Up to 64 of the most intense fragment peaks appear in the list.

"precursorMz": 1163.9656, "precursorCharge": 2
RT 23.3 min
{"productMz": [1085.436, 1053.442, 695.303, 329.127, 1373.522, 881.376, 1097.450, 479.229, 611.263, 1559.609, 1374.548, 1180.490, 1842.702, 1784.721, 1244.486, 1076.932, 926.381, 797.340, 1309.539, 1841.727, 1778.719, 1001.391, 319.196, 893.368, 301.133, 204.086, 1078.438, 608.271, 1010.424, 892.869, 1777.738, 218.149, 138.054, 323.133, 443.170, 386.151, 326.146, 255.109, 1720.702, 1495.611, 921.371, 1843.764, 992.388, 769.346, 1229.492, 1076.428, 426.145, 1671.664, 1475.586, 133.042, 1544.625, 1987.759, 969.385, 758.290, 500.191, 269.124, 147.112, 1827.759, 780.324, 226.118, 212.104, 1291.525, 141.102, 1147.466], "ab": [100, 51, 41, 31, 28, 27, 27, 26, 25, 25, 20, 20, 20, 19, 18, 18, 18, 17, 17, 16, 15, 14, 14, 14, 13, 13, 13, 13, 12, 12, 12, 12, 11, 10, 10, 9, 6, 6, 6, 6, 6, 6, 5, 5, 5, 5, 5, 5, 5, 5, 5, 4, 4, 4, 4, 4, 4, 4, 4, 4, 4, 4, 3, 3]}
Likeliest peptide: [Carbamyl]-NPAC[Carbamidomethyl]GPQWEM[Oxidation]SEWSEC[Carbamidomethyl]TAK (moderate, 80%)
Ions assigned: 147.112 = y1; 218.149 = y2; 319.196 = y3; 479.229 = y4; 608.271 = y5; 695.303 = y6; 881.376 = y7; 1010.424 = y8; 1097.450 = y9; 1244.486 = y10; 1373.522 = y11; 1559.609 = y12; 1784.721 = y14; 892.869 = y14++; 1841.727 = y15; 921.371 = y15++; 1001.391 = y16++; 1085.436 = y18++; 255.109 = b2; 326.146 = b3; 1180.490 = y10-CH4SO; 1309.539 = y11-CH4SO; 1495.611 = y12-CH4SO; 1777.738 = y15-CH4SO; 969.385 = y16-CH4SO++; 992.388 = y16-H2O++; 1053.442 = y18-CH4SO++; 1076.428 = y18-H2O++; 1076.932 = y18-NH3++; 226.118 = internal PQ; 329.127 = internal PAC[Carbamidomethyl]; 386.151 = internal PAC[Carbamidomethyl]G; 443.170 = internal C[Carbamidomethyl]GPQ; 611.263 = internal PAC[Carbamidomethyl]GPQ; 133.042 = imm. C(cam); 893.368 = y14++ isotope

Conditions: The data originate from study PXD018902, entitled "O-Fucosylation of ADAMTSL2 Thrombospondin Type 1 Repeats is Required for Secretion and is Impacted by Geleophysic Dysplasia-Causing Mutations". This sample is of Mus musculus origin. Experimental condition: strain: HEK293T (expression host); material: purified recombinant ADAMTSL2-Myc-6xHis protein. enzyme=trypsin. Peptides were fragmented with HCD and the spectra were recorded on Q Exactive.